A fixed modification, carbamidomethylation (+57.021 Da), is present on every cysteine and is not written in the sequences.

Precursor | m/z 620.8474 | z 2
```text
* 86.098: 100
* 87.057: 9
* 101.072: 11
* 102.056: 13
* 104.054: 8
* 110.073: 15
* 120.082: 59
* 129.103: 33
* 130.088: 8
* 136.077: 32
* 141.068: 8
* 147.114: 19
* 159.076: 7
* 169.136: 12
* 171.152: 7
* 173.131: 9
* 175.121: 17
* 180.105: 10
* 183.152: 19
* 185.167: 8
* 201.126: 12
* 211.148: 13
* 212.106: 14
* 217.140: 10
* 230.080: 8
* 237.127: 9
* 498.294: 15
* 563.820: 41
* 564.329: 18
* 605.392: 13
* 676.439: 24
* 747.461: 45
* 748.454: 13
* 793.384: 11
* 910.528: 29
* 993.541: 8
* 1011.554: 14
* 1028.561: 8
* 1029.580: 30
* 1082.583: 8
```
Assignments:
* 86.098 = imm(L/I)
* 120.082 = imm(F)
* 136.077 = imm(Y)
* 141.068 = b2-H2O
* 159.076 = b2
* 175.121 = y1
* 212.106 = b3-H2O
* 747.461 = y7
* 910.528 = y8
* 993.541 = y9-H2O
* 1011.554 = y9
* 1082.583 = y10
Likeliest peptide: GTATYAAAVLFR
Confidence: moderate
Runners-up: n/a
Precursor neutral mass: 1239.680 Da

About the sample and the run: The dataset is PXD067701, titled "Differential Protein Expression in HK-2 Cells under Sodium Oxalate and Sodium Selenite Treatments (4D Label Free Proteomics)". The sample originates from Homo sapiens. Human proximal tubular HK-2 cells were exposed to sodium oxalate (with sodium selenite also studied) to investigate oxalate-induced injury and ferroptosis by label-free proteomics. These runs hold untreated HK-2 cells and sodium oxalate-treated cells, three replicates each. Recorded for this sample: strain: HK-2; material: cells; treatment: sodium oxalate. Digestion of the proteins employed trypsin. The spectra come from Q Exactive, and fragmentation was by HCD.